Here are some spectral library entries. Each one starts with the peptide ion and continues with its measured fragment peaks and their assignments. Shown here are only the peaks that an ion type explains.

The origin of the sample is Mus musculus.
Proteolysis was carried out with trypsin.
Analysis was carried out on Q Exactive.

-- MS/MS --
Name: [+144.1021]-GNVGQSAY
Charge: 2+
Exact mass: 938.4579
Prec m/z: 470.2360
mz: 101.071, i: 0.15, ion: Q immonium
mz: 136.076, i: 1.00, ion: Y immonium
mz: 145.108, i: 0.76, ion: tag ion
mz: 182.081, i: 0.80, ion: y1
mz: 202.130, i: 0.11, ion: b1
mz: 253.118, i: 0.11, ion: y2
mz: 316.174, i: 0.78, ion: b2
mz: 387.247, i: 0.64, ion: a3
mz: 415.242, i: 0.96, ion: b3
mz: 472.264, i: 1.00, ion: b4
mz: 572.327, i: 0.13, ion: a5
mz: 600.322, i: 0.56, ion: b5
mz: 669.344, i: 0.54, ion: b6-H2O
mz: 687.357, i: 0.15, ion: b6
Confidence in the match: 99%

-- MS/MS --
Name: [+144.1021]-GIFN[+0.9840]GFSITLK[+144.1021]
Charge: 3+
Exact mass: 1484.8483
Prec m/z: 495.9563
mz: 120.081, i: 0.78, ion: F immonium
mz: 145.109, i: 0.25, ion: tag ion
mz: 174.135, i: 0.12, ion: a1
mz: 202.130, i: 0.97, ion: b1
mz: 274.187, i: 0.05, ion: y1-NH3
mz: 287.220, i: 0.06, ion: a2
mz: 291.215, i: 1.00, ion: y1
mz: 315.215, i: 0.14, ion: b2
mz: 348.194, i: 0.08, ion: internal FSI
mz: 404.298, i: 0.31, ion: y2
mz: 434.289, i: 0.05, ion: a3
mz: 462.283, i: 0.13, ion: b3
mz: 505.347, i: 0.41, ion: y3
mz: 577.311, i: 0.24, ion: b4
mz: 634.334, i: 0.33, ion: b5
mz: 705.461, i: 0.05, ion: y5
mz: 753.404, i: 0.11, ion: a6
mz: 781.398, i: 0.13, ion: b6
mz: 850.421, i: 0.16, ion: b7-H2O
mz: 868.430, i: 0.07, ion: b7
Confidence in the match: 99%

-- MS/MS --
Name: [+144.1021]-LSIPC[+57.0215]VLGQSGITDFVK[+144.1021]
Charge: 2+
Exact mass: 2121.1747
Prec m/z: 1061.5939
mz: 120.081, i: 0.13, ion: F immonium
mz: 145.108, i: 0.34, ion: tag ion
mz: 171.112, i: 0.06, ion: internal LG
mz: 186.087, i: 0.06, ion: internal GQ
mz: 211.144, i: 0.07, ion: internal IP
mz: 230.095, i: 0.16, ion: internal PC[+57.0215]-CO
mz: 230.199, i: 0.17, ion: a1
mz: 258.091, i: 0.78, ion: internal PC[+57.0215]
mz: 258.193, i: 0.44, ion: b1
mz: 260.106, i: 0.10, ion: internal C[+57.0215]V
mz: 291.214, i: 0.99, ion: y1
mz: 317.231, i: 0.08, ion: a2
mz: 327.214, i: 0.61, ion: b2-H2O
mz: 345.225, i: 1.00, ion: b2
mz: 357.158, i: 0.72, ion: internal PC[+57.0215]V
mz: 390.283, i: 0.44, ion: y2
mz: 430.314, i: 0.52, ion: a3
mz: 440.298, i: 0.44, ion: b3-H2O
mz: 458.205, i: 0.05, ion: internal SIPC[+57.0215]
mz: 458.310, i: 0.63, ion: b3
mz: 470.243, i: 0.19, ion: internal IPC[+57.0215]V
mz: 537.351, i: 0.69, ion: y3
mz: 652.379, i: 0.18, ion: y4
mz: 655.326, i: 0.08, ion: internal PC[+57.0215]VLGQ
mz: 715.393, i: 0.14, ion: b5
mz: 753.424, i: 0.29, ion: y5
mz: 814.465, i: 0.09, ion: b6
mz: 923.527, i: 0.20, ion: y7
mz: 1010.569, i: 0.25, ion: y8
mz: 1138.613, i: 0.06, ion: y9
mz: 1195.642, i: 0.14, ion: y10
mz: 1308.728, i: 0.07, ion: y11
mz: 1309.729, i: 0.07, ion: y11 iso1
mz: 1664.875, i: 0.11, ion: y14
Confidence in the match: 99%

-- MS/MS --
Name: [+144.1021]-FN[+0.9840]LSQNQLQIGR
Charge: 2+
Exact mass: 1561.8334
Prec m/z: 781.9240
mz: 120.081, i: 0.26, ion: F immonium
mz: 145.109, i: 1.00, ion: tag ion
mz: 158.092, i: 0.12, ion: y1-NH3
mz: 175.119, i: 0.47, ion: y1
mz: 232.141, i: 0.12, ion: y2
mz: 264.183, i: 0.08, ion: a1
mz: 292.178, i: 0.24, ion: b1
mz: 345.224, i: 0.11, ion: y3
mz: 407.205, i: 0.30, ion: b2
mz: 458.199, i: 0.09, ion: internal SQNQ
mz: 473.284, i: 0.07, ion: y4
mz: 492.294, i: 0.08, ion: a3
mz: 520.287, i: 0.10, ion: b3
mz: 586.365, i: 0.07, ion: y5
mz: 1043.559, i: 0.20, ion: y9
mz: 1156.646, i: 0.42, ion: y10
mz: 1254.645, i: 0.07, ion: y11-NH3
mz: 1271.667, i: 0.16, ion: y11
Confidence in the match: 99%